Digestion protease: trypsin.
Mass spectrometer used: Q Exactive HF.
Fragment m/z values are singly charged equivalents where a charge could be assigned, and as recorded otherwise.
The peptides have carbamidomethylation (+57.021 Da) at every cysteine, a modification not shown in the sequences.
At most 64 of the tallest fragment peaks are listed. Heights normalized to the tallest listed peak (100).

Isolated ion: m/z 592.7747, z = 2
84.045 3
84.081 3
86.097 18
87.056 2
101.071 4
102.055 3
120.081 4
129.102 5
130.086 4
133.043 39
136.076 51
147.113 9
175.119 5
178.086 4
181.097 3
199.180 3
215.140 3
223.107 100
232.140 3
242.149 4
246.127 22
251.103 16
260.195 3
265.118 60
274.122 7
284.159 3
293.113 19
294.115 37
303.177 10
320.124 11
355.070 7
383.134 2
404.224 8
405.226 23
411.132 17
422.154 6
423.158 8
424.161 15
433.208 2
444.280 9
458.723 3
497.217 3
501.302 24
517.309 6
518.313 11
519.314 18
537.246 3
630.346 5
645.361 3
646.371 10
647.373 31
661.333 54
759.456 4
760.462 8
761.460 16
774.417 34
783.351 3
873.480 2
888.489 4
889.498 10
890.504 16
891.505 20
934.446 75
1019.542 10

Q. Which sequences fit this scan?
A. SYCICGPSLK [near certain, 99%]

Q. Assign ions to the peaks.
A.
ion	m/z
y1	147.113
y2	260.195
y4	444.280
y5	501.302
y6	661.333
y7	774.417
y8	934.446
b2	251.103
b3	411.132
y1-18	129.102
y1-17	130.086
y5-18^2	242.149
y8-18^2	458.723
a2	223.107
a3	383.134
internal-CI-28	246.127
internal-CI	274.122
imm K-17	84.081
imm L/I	86.097
imm C(cam)	133.043
imm Y	136.076